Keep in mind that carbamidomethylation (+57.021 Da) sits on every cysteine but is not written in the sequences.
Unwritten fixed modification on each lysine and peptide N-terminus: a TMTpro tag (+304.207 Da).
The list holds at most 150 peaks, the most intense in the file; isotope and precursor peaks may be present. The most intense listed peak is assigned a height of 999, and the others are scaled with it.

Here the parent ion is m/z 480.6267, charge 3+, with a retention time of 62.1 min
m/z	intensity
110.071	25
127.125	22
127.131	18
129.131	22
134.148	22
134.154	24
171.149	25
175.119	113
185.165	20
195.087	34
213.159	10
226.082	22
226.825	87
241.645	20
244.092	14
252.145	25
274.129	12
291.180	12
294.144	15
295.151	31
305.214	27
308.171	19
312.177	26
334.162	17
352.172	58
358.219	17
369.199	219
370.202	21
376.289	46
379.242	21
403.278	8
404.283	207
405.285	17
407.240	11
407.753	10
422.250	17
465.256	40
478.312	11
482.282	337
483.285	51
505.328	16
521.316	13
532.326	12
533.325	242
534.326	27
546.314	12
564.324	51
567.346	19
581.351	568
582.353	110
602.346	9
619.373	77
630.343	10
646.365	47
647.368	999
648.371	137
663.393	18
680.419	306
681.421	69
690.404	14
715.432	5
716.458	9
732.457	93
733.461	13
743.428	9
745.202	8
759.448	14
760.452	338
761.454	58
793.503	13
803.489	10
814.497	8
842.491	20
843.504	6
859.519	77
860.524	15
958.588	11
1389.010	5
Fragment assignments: 175.119 is y1, 312.177 is y2, 369.199 is y3, 482.282 is y4, 241.645 is y4²⁺, 581.351 is y5, 291.180 is y5²⁺, 680.419 is y6, 793.503 is y7, 404.283 is b1, 533.325 is b2, 647.368 is b3, 760.452 is b4, 859.519 is b5, 958.588 is b6, 295.151 is y2-NH3, 352.172 is y3-NH3, 465.256 is y4-NH3, 564.324 is y5-NH3, 663.393 is y6-NH3, 630.343 is b3-NH3, 743.428 is b4-NH3, 842.491 is b5-NH3, 376.289 is a1, 505.328 is a2, 619.373 is a3, 732.457 is a4, 185.165 is internal IV-CO, 195.087 is internal GH, 213.159 is internal IV, 226.082 is internal EN-H2O, 244.092 is internal EN, 308.171 is internal LGH, 407.240 is internal VLGH, 110.071 is imm(H), 305.214 is whole tag, 127.125 is tag reporter, 127.131 is tag reporter, 129.131 is tag reporter, 134.148 is tag reporter, 134.154 is tag reporter, 370.202 is y3+i, 405.285 is b1+i, 483.285 is y4+i, 534.326 is b2+i, 582.353 is y5+i, 648.371 is b3+i, 681.421 is y6+i, 733.461 is a4+i, 761.454 is b4+i, 860.524 is b5+i
Interpretation: VENIVVLGHR (almost certain)
Molecular formula: C58[13C]7H111N17[15N]2O17 | Theoretical neutral mass: 1438.8581 Da | Error: +0.1 ppm | Bond coverage: 9 of 9 | From protein: Carbonic anhydrase (cah, Q6MKW8)

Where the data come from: The sample was taken from Bdellovibrio bacteriovorus HD100. Sample details: strain: HD100 and K-12 MG1655; material: cell pellet; genotype: wild type; medium: Ca/HEPES buffer. Digest: trypsin. Spectrometer: Orbitrap Fusion Lumos.